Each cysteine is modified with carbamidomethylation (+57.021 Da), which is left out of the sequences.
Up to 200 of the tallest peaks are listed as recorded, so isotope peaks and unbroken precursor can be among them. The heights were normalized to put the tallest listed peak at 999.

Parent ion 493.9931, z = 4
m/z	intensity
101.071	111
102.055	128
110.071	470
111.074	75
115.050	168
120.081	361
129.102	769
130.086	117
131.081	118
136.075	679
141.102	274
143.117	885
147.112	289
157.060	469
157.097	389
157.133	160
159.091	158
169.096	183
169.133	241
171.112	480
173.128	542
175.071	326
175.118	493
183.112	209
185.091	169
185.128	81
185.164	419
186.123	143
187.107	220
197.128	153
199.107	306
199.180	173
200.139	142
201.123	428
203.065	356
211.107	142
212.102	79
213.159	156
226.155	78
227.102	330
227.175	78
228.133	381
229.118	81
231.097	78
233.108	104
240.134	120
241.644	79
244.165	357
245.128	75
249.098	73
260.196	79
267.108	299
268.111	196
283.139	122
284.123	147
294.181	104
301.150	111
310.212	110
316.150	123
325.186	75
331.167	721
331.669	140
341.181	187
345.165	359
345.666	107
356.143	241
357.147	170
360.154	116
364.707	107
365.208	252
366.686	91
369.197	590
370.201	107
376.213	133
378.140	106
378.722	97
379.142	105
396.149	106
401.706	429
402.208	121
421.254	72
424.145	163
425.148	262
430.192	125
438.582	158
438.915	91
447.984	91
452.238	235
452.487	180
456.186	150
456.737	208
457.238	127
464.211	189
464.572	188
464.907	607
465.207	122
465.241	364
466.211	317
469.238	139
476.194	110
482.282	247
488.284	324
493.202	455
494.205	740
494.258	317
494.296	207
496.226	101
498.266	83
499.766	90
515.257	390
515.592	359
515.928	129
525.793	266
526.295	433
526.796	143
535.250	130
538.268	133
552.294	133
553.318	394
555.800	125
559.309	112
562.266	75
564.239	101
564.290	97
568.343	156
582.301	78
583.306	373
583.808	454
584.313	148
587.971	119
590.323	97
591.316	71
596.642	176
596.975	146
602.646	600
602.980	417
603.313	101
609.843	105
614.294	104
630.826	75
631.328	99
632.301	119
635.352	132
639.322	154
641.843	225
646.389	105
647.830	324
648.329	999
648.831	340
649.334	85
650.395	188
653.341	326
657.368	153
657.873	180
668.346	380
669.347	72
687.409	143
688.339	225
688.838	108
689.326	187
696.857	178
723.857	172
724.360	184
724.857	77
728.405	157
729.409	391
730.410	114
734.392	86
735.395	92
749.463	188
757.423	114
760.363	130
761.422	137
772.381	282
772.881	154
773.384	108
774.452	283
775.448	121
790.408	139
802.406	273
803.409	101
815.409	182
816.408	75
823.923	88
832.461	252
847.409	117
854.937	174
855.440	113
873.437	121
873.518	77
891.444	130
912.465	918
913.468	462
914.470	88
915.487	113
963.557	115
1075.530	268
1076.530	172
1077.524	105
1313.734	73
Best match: SDLNPADGKYPFDALGHR 99%
Theoretical neutral mass: 1971.9439 Da | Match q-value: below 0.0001 | Protein: Nck-associated protein 1 homolog isoform X2 (LOC116294716, A0A6P8I037) | Location: 1356-1373 | Order not fixed by the main ion series: S1-D2, G8-K9, G16-H17
Marked peaks: 110.071 -> imm. H | 111.074 -> imm. H+i | 120.081 -> imm. F | 136.075 -> imm. Y | 175.071 -> a2 | 175.118 -> y1 | 203.065 -> b2 | 241.644 -> y4²⁺ | 283.139 -> NPA internal | 284.123 -> PAD internal | 301.150 -> DGK internal | 316.150 -> b3 | 325.186 -> LNP internal | 360.154 -> PFD internal | 369.197 -> y3 | 370.201 -> y3+i | 430.192 -> b4 | 456.737 -> y8²⁺ | 457.238 -> y8²⁺+i | 464.211 -> DGKY internal | 469.238 -> PADGK internal | 482.282 -> y4 | 515.257 -> y14³⁺ | 515.592 -> y14³⁺+i | 515.928 -> y14³⁺+2i | 538.268 -> y9²⁺ | 553.318 -> y5 | 630.826 -> y11²⁺ | 631.328 -> y11²⁺+i | 632.301 -> PADGKY internal | 668.346 -> y6 | 669.347 -> y6+i | 688.339 -> y12²⁺ | 688.838 -> y12²⁺+i | 723.857 -> y13²⁺ | 724.360 -> y13²⁺+i | 724.857 -> y13²⁺+2i | 772.381 -> y14²⁺ | 772.881 -> y14²⁺+i | 773.384 -> y14²⁺+2i | 815.409 -> y7 | 816.408 -> y7+i | 912.465 -> y8 | 913.468 -> y8+i | 914.470 -> y8+2i | 1075.530 -> y9 | 1076.530 -> y9+i | 1077.524 -> y9+2i

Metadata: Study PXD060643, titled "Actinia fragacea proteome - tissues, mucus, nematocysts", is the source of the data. organism=Actinia fragacea. Experimental condition: material: nematocysts; extract: SDT buffer protein extract, trypsin digest. The digestion used trypsin. Spectra from Q Exactive HF.